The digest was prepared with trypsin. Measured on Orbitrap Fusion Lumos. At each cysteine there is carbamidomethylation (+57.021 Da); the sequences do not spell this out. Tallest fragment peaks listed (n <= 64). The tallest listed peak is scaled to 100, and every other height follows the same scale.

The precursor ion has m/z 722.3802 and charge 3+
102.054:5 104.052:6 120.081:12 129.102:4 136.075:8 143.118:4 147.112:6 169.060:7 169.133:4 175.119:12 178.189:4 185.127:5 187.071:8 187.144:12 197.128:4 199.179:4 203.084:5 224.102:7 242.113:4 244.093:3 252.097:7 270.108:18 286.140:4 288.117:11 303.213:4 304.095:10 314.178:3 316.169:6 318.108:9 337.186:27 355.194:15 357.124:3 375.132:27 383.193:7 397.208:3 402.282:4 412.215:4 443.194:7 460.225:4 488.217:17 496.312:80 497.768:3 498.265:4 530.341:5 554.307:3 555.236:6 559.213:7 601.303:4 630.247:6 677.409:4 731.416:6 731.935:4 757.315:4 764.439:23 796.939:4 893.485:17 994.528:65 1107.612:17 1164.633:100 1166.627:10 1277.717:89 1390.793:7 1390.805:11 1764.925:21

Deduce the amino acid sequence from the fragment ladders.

The precursor has m/z 722.3802 and charge 3+, which gives a neutral mass of 2164.119 Da.

y ions, from the C-terminus, starting at water plus a proton (19.018):
y1 175.119: +156.101 = R
y2 303.213: +128.094 = K
y3 402.282: +99.069 = V
y4 530.341: +128.059 = Q
y5 677.409: +147.068 = F
y6 764.439: +87.030 = S
y7 893.485: +129.046 = E
y8 994.528: +101.043 = T
y9 1107.612: +113.084 = L/I
y10 1164.633: +57.021 = G
y11 1277.717: +113.084 = L/I
y12 1390.805: +113.088 = L/I
y 1764.925: +374.120 = an open gap
Final y -> MH+: 400.20 = an open gap

b ladder (N-terminus first), start = proton (1.007):
b 187.071: +186.064 = a gap (could be W, or A + D, or E + G, in either order)
b 288.117: +101.046 = T

Joining the ladders at b 288.117 and y 1764.925: 113.09 = L/I

From these steps alone: <186.064>TL<374.120>LLGLTESFQVKR. Any L could be I.

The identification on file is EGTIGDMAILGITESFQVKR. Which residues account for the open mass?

- EG: calculated 186.064, observed 186.064
- GDMA: calculated 374.126, observed 374.120
Total: 2164.120 Da calculated, 2164.119 Da from the precursor.

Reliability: 99%
Identified fragments: 102.05 (a1), 104.05 (immonium M), 120.08 (immonium F), 169.06 (b2-H2O), 175.12 (y1), 185.13 (internal AI), 187.07 (b2), 203.08 (internal MA), 270.11 (b3-H2O), 286.14 (internal IGD), 288.12 (b3), 303.21 (y2), 304.10 (internal GDM), 316.17 (internal MAI), 318.11 (internal DMA), 375.13 (internal GDMA), 383.19 (b4-H2O), 402.28 (y3), 497.77 (y8++), 498.27 (y8++ iso1), 530.34 (y4), 554.31 (y9++), 555.24 (b6-H2O), 677.41 (y5), 731.42 (y13++), 757.32 (b8-H2O), 764.44 (y6), 796.94 (y14++), 893.49 (y7), 994.53 (y8), 1107.61 (y9), 1164.63 (y10), 1277.72 (y11), 1390.81 (y12), 1764.93 (y16)